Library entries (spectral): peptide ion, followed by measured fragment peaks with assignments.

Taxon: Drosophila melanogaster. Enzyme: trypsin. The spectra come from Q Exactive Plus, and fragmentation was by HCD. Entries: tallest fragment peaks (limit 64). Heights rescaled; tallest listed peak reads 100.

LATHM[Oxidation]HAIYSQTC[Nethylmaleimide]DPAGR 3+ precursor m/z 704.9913
157.134 = 6 <a2>
173.129 = 4
175.119 = 8 <y1>
181.060 = 4
185.129 = 5 <b2>
201.069 = 4
216.098 = 7 <internal-SQ>
224.415 = 5
224.424 = 4
226.119 = 4 <internal-PAG>
243.098 = 4
244.166 = 5
272.172 = 100
296.124 = 6
318.141 = 27
354.168 = 8 <b6^2>
375.689 = 15
380.682 = 4 <b7-H2O^2>
389.687 = 34 <b7^2>
400.231 = 69 <y4>
410.204 = 4
432.232 = 18
446.228 = 25 <b8^2>
513.764 = 6
515.257 = 10 <y5>
527.762 = 11 <b9^2>
562.270 = 12 <b10-H2O^2>
571.278 = 5 <b10^2>
580.291 = 4
603.306 = 4
626.302 = 5 <b11-H2O^2>
626.801 = 5 <b11-H2O^2 iso1>
635.310 = 4 <b11^2>
643.332 = 4 <b6-CH4SO>
674.385 = 9
675.385 = 10
676.823 = 4 <b12-H2O^2>
685.828 = 4 <b12^2>
698.990 = 4 <precursor-H2O^3>
699.322 = 9 <precursor-NH3^3>
714.367 = 4 <b7-CH4SO>
743.315 = 22 <y6>
767.440 = 4
768.344 = 4
778.369 = 16 <b7>
788.471 = 6
806.734 = 4
819.398 = 7
827.456 = 5 <b8-CH4SO>
844.362 = 37 <y7>
891.452 = 12 <b8>
955.399 = 7 <y8-NH3>
972.417 = 12 <y8>
1003.557 = 6
1004.563 = 7
1024.415 = 4
1026.552 = 8
1041.443 = 4 <y9-H2O>
1054.516 = 7 <b9>
1059.450 = 24 <y9>
1090.556 = 17
1141.545 = 4 <b10>
1173.598 = 5
1222.512 = 19 <y10>
Estimated confidence: almost certain

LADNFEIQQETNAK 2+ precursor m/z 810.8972
120.081 = 19 <imm(F)>
129.103 = 67 <y1-H2O>
130.086 = 21 <y1-NH3>
136.076 = 31
147.113 = 54 <y1>
157.134 = 30 <a2>
173.129 = 18
175.119 = 54
185.129 = 31 <b2>
199.145 = 18
200.140 = 23 <y2-H2O>
217.082 = 17
218.150 = 33 <y2>
228.134 = 21
230.077 = 22
245.077 = 21
256.129 = 16
261.156 = 17
274.102 = 38
274.187 = 98
285.156 = 22
300.156 = 17 <b3>
332.193 = 23 <y3>
341.182 = 15
358.161 = 32
387.188 = 16
398.215 = 18
414.199 = 15 <b4>
433.243 = 40 <y4>
484.205 = 17
501.232 = 18
516.246 = 26
544.239 = 16 <b5-NH3>
561.268 = 24 <b5>
562.284 = 20 <y5>
581.825 = 16
617.291 = 16
631.360 = 19
645.340 = 33
673.280 = 15 <b6-NH3>
690.351 = 37
708.858 = 21
788.337 = 15
800.391 = 17 <y7-H2O>
801.375 = 46 <y7-NH3>
818.400 = 68 <y7>
917.481 = 17
931.485 = 87 <y8>
942.444 = 22
977.505 = 100
989.419 = 17
1006.441 = 58
1047.554 = 16
1048.555 = 19
1049.557 = 19
1060.524 = 78 <y9>
1076.571 = 21
1119.529 = 22
1207.597 = 45 <y10>
1223.609 = 35
1233.568 = 23
1322.678 = 16
1346.519 = 52
1436.662 = 15 <y12>
Estimated confidence: almost certain

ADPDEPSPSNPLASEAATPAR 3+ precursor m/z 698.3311
147.113 = 17
159.077 = 20 <a2>
169.097 = 16 <internal-PA>
175.119 = 35 <y1>
181.098 = 12
183.149 = 17 <internal-PL-CO>
185.093 = 14 <internal-PS>
185.165 = 14
187.071 = 12 <b2>
200.140 = 12
201.124 = 16
211.144 = 16 <internal-PL>
213.087 = 35 <internal-DP>
217.082 = 15 <internal-SE>
229.118 = 22
239.095 = 16
240.135 = 12
258.145 = 14
274.188 = 35
282.182 = 12 <internal-PLA>
299.136 = 22 <internal-PSN>
326.183 = 15 <y3-NH3>
342.130 = 81 <internal-PDE>
343.209 = 32 <y3>
360.196 = 13
395.715 = 25
417.247 = 12
444.257 = 50 <y4>
461.201 = 21
483.221 = 23 <internal-PSPSN>
486.254 = 21
488.282 = 19
515.294 = 81 <y5>
526.215 = 13 <internal-PDEPS>
528.194 = 72 <b5>
542.296 = 18 <y11^2>
586.333 = 94 <y6>
636.349 = 13
671.424 = 20
673.336 = 43
687.379 = 18
689.863 = 23
691.362 = 23 <y14^2>
693.356 = 15
712.281 = 15 <b7>
715.375 = 30 <y7>
725.333 = 18
729.391 = 15
746.411 = 14
757.374 = 28
758.424 = 26
774.395 = 13 <y16-H2O^2>
783.401 = 27 <y16^2>
802.406 = 100 <y8>
808.432 = 40
824.341 = 35
855.432 = 13 <y9-H2O>
873.443 = 99 <y9>
905.454 = 23
971.498 = 15
976.493 = 26
978.479 = 15
1010.406 = 64 <b10>
1083.582 = 28 <y11>
Estimated confidence: almost certain

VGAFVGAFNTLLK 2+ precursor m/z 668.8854
95.944 = 5
101.071 = 7
102.056 = 8
110.072 = 26
120.081 = 75 <imm(F)>
129.102 = 34 <a2>
130.066 = 7
130.086 = 9 <y1-NH3>
136.076 = 21
147.113 = 19 <y1>
157.097 = 32 <b2>
157.134 = 7
159.092 = 7
169.134 = 6
171.149 = 6
173.129 = 11
175.119 = 21
183.113 = 9
183.149 = 9
185.165 = 7
191.118 = 9 <internal-AF-CO>
197.128 = 5 <internal-TL-H2O>
199.180 = 7
201.124 = 11
207.113 = 5
211.144 = 11
213.160 = 6
214.087 = 7
215.139 = 5 <internal-TL>
219.113 = 9 <internal-AF>
219.149 = 16 <internal-FV-CO>
226.155 = 5
227.139 = 14
228.134 = 51 <b3>
233.165 = 9
244.166 = 10
247.144 = 6 <internal-FV>
255.134 = 10
260.197 = 9 <y2>
272.172 = 5
276.134 = 22 <internal-GAF>
282.181 = 6
330.182 = 6
347.208 = 36 <a4>
359.028 = 11
375.203 = 35 <b4>
429.250 = 6
446.277 = 13
543.306 = 11
659.880 = 5 <precursor-H2O^2>
735.442 = 10 <y6>
778.922 = 6
805.429 = 7
805.761 = 7
806.097 = 6
806.482 = 9 <y7>
821.453 = 11
843.444 = 7
863.499 = 100 <y8>
889.474 = 7
890.475 = 10
962.568 = 43 <y9>
1109.638 = 11 <y10>
1237.694 = 5 <y12>
Estimated confidence: almost certain